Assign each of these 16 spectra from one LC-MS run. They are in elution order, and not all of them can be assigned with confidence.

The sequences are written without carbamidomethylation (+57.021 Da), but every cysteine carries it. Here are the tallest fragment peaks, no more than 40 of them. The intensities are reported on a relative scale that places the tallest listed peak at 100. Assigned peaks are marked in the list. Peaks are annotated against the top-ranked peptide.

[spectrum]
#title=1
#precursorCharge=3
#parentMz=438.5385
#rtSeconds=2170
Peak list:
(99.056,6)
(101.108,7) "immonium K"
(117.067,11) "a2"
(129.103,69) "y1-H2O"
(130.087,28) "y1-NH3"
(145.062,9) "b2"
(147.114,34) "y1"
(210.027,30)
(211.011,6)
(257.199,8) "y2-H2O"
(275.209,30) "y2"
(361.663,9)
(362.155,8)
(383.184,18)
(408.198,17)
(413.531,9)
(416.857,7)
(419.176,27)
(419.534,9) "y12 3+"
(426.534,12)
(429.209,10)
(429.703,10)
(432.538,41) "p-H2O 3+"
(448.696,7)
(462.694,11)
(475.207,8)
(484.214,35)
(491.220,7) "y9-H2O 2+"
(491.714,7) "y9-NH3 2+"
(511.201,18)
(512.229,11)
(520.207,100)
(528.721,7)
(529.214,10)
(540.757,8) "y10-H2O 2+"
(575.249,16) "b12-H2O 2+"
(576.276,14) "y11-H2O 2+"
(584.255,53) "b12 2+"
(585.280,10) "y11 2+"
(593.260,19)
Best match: GSAVAALNDSDKK with a calcium ion in place of two protons (+37.947 Da) (unlocalised) 0.30; anything else 0.70

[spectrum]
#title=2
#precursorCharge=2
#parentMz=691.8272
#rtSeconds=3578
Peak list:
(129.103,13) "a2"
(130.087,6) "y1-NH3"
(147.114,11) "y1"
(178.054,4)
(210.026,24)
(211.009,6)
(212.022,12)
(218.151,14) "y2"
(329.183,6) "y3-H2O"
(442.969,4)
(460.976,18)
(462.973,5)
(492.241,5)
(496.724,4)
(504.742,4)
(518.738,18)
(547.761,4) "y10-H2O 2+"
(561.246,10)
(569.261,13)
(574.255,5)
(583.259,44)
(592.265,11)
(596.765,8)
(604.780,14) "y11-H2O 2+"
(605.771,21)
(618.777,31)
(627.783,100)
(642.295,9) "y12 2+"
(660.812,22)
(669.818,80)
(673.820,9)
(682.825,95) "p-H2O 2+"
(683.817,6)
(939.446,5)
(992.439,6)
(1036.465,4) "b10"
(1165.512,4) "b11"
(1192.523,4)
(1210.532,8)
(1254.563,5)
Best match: VGNEGVITVEEAK, carrying a calcium ion in place of two protons (+37.947 Da) at an undetermined site 0.40; anything else 0.60

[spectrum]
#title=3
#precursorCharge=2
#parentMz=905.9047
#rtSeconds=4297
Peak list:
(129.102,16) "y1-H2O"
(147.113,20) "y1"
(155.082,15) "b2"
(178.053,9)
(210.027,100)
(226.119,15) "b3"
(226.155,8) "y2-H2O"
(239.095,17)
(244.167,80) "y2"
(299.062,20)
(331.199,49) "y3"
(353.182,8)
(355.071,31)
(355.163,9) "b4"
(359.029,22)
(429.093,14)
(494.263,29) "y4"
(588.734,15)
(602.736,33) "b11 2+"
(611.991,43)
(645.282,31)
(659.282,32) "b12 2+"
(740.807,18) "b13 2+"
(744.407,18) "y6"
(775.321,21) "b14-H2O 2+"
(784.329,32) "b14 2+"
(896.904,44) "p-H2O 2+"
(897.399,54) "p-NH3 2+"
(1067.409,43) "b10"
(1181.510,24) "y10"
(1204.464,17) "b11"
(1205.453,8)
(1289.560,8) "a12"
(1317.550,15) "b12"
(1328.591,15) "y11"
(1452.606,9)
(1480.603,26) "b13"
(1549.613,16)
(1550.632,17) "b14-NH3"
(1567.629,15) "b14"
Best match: GPAEQFGENDHIYSPK and a sodium ion in place of a proton (+21.982 Da), position not fixed by the fragments 0.80; PGAEQFGENDHIYSPK with a sodium ion in place of a proton (+21.982 Da) (unlocalised) 0.05
Two adjacent residues could be the other way round.

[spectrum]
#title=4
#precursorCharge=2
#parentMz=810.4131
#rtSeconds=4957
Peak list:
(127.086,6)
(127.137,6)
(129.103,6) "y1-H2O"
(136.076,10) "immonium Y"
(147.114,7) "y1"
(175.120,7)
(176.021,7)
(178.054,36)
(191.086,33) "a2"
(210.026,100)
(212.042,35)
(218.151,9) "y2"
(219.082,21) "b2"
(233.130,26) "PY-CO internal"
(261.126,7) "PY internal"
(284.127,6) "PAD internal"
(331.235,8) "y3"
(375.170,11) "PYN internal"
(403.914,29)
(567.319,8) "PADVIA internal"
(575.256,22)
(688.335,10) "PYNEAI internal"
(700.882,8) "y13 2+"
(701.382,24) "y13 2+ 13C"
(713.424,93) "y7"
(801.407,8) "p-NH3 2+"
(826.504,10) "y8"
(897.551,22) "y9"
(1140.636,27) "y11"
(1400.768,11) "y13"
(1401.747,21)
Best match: M(+15.99)APYNEAIPADVIAK at M+1 0.99
PTMs: oxidation on M1 | Chemical formula: C72H115N17O23S

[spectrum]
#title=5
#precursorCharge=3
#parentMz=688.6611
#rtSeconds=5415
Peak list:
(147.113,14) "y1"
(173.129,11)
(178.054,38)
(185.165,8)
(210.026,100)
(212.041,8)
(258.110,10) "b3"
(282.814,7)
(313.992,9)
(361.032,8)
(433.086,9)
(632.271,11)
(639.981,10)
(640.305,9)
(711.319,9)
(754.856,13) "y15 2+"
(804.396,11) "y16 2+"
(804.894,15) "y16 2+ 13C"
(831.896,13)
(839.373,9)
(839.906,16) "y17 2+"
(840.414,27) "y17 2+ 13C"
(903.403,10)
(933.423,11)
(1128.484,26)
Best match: GAEQAVADINAAGGINGEQIK plus a calcium ion in place of two protons (+37.947 Da), site not determined 0.40; anything else 0.60

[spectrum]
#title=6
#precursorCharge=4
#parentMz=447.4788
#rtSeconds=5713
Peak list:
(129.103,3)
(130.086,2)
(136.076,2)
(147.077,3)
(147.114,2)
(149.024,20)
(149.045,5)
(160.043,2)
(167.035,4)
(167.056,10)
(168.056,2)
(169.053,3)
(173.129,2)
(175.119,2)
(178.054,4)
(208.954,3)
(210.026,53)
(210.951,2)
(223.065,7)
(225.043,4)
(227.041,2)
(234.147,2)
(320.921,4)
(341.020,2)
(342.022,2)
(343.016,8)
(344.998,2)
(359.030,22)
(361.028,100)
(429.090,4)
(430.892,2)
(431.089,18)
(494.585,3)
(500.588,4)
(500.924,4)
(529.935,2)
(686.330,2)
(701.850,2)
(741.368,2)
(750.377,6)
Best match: not identified

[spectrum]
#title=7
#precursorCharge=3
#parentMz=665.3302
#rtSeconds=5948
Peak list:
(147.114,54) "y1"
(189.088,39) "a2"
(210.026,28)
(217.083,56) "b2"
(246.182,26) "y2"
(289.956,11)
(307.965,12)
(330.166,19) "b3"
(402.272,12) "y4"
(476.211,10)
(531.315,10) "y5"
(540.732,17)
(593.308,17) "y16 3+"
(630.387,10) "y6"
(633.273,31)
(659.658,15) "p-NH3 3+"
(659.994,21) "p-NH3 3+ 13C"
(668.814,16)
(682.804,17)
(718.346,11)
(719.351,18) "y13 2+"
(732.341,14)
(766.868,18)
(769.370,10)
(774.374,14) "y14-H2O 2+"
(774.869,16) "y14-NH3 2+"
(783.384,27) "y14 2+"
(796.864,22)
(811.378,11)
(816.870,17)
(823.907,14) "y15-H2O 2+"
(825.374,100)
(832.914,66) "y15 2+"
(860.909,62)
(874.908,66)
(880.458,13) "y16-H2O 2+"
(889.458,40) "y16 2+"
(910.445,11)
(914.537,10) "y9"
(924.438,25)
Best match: SEIVQNLEEGQVVEGVVK and a calcium ion in place of two protons (+37.947 Da), position not fixed by the fragments 0.90

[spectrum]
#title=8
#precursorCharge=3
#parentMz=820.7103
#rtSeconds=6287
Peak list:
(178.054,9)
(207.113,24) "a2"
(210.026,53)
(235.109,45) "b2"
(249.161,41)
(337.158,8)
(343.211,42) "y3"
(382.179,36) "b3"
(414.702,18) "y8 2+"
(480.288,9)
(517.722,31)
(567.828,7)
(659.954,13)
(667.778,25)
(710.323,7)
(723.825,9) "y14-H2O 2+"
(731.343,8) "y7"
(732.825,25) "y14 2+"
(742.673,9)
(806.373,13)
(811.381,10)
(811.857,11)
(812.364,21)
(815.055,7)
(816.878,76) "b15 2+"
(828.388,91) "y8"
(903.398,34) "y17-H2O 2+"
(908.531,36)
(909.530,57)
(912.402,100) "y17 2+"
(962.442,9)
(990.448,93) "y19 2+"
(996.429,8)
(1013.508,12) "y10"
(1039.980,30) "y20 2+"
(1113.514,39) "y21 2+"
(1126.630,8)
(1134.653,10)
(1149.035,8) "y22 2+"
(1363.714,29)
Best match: YAFVGVPFDEGNIGKPGSEDAPR, carrying a calcium ion in place of two protons (+37.947 Da) at an undetermined site 0.40; anything else 0.60

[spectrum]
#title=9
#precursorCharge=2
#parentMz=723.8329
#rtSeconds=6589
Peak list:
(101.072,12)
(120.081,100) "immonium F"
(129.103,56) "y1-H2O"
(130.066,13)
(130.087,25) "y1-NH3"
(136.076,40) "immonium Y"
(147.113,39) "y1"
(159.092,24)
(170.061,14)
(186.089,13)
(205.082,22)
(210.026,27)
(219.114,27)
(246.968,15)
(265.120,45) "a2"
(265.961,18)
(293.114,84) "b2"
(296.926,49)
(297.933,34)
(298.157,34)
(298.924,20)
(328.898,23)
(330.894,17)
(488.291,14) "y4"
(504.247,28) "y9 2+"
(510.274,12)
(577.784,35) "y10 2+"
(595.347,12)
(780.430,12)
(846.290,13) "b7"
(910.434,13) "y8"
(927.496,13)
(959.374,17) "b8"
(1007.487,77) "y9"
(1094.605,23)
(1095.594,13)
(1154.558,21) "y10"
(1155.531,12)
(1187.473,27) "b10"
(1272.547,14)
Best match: YEFPGDDIPMIK + a sodium ion in place of a proton (+21.982 Da) (site open) 0.90

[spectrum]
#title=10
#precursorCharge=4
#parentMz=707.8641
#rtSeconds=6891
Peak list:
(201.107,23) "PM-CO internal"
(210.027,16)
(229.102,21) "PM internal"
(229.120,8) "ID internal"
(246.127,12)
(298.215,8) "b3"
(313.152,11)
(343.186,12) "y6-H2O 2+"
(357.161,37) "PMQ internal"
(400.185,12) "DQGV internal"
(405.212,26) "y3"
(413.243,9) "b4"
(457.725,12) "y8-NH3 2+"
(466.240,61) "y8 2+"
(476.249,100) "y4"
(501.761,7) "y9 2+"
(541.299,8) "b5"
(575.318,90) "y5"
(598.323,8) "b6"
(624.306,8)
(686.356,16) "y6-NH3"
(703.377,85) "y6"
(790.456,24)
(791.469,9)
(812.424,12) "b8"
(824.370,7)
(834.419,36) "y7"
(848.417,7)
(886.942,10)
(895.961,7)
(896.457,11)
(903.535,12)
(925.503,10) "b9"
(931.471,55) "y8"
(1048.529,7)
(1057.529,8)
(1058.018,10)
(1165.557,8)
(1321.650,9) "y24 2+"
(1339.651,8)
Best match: ALIDQGVDIITQH(+15.99)TDSTAPMQVATER at M+2 0.90
PTMs: oxidation on H13 | Chemical formula: C118H196N34O44S

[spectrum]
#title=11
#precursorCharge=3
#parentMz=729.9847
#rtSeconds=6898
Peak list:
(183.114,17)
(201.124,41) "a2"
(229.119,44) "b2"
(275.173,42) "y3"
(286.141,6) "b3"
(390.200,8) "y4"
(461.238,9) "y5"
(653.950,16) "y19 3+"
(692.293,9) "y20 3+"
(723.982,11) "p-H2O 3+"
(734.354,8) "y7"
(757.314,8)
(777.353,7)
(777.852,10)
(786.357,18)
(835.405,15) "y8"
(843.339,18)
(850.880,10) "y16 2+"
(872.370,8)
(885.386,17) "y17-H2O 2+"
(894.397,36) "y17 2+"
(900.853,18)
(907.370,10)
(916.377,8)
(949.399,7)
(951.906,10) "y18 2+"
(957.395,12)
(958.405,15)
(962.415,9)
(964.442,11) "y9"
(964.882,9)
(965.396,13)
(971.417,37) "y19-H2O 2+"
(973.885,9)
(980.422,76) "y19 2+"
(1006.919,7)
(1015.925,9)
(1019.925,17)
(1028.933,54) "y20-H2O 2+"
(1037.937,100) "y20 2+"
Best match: IDGDSESQVAAIETCIADGAK with a calcium ion in place of two protons (+37.947 Da) (unlocalised) 0.90

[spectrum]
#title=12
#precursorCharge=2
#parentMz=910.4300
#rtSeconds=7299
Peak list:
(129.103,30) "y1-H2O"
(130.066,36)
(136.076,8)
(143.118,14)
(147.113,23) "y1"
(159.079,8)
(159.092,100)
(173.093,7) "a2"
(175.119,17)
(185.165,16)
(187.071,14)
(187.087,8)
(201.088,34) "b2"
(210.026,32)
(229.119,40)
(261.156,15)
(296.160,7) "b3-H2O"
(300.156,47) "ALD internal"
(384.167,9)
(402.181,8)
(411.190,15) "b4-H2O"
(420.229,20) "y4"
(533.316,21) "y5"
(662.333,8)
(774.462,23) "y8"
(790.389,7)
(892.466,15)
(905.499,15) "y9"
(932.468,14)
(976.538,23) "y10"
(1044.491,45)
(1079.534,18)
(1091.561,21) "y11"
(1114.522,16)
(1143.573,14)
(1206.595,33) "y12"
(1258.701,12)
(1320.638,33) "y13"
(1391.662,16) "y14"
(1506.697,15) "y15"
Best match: EALDANN(+0.98)DAMAAVIAAMK 0.95
PTMs: deamidation on N7 | Chemical formula: C75H126N20O28S2 | Mass error: -2.1 ppm

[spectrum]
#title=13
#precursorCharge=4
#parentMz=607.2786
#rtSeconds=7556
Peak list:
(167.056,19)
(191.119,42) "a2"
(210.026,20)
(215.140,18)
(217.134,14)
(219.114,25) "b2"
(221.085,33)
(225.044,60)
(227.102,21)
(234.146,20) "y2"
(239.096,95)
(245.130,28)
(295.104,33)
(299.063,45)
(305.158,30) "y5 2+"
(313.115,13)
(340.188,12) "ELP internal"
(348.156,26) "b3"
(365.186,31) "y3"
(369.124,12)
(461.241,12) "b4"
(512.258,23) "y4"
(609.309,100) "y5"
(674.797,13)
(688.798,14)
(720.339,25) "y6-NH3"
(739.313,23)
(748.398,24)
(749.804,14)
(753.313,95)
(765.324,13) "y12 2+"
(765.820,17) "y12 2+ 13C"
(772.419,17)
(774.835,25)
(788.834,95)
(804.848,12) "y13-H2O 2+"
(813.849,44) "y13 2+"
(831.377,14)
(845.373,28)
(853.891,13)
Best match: AFELPELPYDYEALQPFMSK with a calcium ion in place of two protons (+37.947 Da); the site is not settled 0.40; anything else 0.60

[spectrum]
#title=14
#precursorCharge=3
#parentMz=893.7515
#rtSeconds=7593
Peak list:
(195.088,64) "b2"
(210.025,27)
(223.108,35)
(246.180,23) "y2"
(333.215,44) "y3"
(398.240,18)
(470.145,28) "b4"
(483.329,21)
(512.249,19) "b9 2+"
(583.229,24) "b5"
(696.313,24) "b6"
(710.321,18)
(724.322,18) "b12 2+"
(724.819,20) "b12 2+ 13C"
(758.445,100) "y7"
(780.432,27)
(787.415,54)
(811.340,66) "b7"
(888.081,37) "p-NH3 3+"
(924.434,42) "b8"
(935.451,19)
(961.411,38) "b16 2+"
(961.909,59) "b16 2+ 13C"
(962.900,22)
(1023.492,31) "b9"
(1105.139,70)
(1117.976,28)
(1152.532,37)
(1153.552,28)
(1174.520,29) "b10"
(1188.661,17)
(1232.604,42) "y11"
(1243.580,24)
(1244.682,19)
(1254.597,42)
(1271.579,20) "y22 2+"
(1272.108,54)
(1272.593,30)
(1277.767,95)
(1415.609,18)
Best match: HGCDILDIVELCPDFDPSQISVK with a sodium ion in place of a proton (+21.982 Da) (unlocalised) 0.90

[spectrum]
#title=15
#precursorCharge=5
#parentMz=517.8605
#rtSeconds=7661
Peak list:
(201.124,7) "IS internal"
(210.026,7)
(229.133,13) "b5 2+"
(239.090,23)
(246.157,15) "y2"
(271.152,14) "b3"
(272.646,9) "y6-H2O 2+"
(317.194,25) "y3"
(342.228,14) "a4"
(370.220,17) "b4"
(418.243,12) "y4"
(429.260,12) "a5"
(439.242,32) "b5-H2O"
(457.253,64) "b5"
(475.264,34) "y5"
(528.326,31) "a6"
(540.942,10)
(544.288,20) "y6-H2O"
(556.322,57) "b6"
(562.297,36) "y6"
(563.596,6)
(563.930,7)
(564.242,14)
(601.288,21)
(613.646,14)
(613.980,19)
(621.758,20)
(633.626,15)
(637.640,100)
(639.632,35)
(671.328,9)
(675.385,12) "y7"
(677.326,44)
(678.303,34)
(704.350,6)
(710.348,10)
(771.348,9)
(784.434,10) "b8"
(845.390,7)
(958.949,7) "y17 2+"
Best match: RGGVSVIDLTELCPIFDISGTAAR with a calcium ion in place of two protons (+37.947 Da); the site is not settled 0.90

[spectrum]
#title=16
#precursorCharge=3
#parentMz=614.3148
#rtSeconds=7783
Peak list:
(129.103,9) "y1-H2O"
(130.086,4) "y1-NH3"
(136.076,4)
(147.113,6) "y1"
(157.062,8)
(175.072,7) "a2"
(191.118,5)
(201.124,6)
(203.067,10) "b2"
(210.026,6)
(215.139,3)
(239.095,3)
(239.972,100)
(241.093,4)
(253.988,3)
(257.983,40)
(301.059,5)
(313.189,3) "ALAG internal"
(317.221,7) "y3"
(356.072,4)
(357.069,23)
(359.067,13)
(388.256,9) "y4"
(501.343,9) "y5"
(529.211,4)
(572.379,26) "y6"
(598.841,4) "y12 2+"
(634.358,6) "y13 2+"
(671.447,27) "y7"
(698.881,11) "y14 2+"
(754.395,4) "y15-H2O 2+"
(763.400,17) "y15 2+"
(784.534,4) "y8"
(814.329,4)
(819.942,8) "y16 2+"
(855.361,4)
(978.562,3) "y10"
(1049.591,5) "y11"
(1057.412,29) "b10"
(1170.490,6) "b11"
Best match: SDIEEAFAGDIVALAGLK plus a sodium ion in place of a proton (+21.982 Da), site not determined 0.90

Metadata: The proteins underwent trypsin digestion. The mass spectrometer was Q Exactive.